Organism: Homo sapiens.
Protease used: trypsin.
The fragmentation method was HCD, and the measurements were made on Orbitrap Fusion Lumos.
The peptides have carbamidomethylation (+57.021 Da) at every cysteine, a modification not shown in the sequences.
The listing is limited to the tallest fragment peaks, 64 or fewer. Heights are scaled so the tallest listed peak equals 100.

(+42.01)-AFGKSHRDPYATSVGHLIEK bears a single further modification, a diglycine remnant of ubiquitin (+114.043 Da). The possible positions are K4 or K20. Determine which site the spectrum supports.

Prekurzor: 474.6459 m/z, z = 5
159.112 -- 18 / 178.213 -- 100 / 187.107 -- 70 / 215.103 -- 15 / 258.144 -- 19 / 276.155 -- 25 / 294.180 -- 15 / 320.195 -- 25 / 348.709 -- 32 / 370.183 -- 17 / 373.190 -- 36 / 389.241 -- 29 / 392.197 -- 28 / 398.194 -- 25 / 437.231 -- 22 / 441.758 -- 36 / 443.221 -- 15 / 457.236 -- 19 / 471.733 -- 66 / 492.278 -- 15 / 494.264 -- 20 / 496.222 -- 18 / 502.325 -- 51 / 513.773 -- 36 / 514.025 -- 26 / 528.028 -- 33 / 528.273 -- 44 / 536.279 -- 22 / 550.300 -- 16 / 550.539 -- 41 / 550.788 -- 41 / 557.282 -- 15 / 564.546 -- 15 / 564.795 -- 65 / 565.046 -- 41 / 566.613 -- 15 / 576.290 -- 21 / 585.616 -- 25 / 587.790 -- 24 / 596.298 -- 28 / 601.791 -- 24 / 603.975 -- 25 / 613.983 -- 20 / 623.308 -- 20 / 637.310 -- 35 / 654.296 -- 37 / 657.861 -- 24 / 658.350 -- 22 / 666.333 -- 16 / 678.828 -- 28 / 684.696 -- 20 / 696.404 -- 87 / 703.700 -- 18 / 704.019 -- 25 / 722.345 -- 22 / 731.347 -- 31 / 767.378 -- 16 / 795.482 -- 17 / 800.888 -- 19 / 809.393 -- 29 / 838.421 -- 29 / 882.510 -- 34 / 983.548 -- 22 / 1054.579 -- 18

Assigned site K4: (+42.01)-AFGK(+114.04)SHRDPYATSVGHLIEK. Agreement with y8²⁺ at 441.758, y4 at 502.325 and y6 at 696.404 is found for K4 but not for K20.

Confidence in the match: 0.99
Labelled peaks: [(258.14, "y2-H2O"), (276.16, "y2"), (320.20, "y5²⁺"), (348.71, "y6²⁺"), (389.24, "y3"), (441.76, "y8²⁺"), (492.28, "y9²⁺"), (502.33, "y4"), (603.98, "y16³⁺"), (623.31, "b16³⁺"), (657.86, "y12²⁺"), (684.70, "y17³⁺"), (696.40, "y6"), (703.70, "y18³⁺"), (795.48, "y7"), (882.51, "y8"), (983.55, "y9"), (1054.58, "y10")]